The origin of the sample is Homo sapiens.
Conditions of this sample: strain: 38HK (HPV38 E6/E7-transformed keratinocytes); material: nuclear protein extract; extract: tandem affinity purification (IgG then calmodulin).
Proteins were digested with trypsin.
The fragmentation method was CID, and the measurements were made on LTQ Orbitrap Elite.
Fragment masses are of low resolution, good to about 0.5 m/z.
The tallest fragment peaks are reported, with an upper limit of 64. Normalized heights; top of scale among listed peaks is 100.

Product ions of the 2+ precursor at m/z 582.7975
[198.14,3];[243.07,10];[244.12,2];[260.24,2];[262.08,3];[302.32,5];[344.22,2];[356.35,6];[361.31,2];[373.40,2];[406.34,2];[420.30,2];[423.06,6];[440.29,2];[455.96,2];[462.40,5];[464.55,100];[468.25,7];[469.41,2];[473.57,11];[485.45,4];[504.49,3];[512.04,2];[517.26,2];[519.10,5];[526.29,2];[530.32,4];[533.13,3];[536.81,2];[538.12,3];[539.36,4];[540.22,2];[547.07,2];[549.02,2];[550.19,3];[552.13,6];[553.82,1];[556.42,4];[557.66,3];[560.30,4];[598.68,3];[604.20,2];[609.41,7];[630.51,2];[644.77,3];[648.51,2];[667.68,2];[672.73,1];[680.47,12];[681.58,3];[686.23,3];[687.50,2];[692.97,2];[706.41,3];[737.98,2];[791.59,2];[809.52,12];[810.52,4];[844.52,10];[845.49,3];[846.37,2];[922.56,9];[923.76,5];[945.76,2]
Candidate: (cam)-ANLEAFTVDK
Chance of being right: 65%
Other candidates: none
Peaks accounted for: 361.31 is y3 | 462.40 is y4 | 609.41 is y5 | 680.47 is y6 | 809.52 is y7 | 922.56 is y8 | 243.07 is b2 | 356.35 is b3 | 485.45 is b4 | 556.42 is b5 | 468.25 is b4-NH3 | 539.36 is b5-NH3 | 469.41 is b4-NH3 isotope | 540.22 is b5-NH3 isotope | 681.58 is y6 isotope | 810.52 is y7 isotope | 923.76 is y8 isotope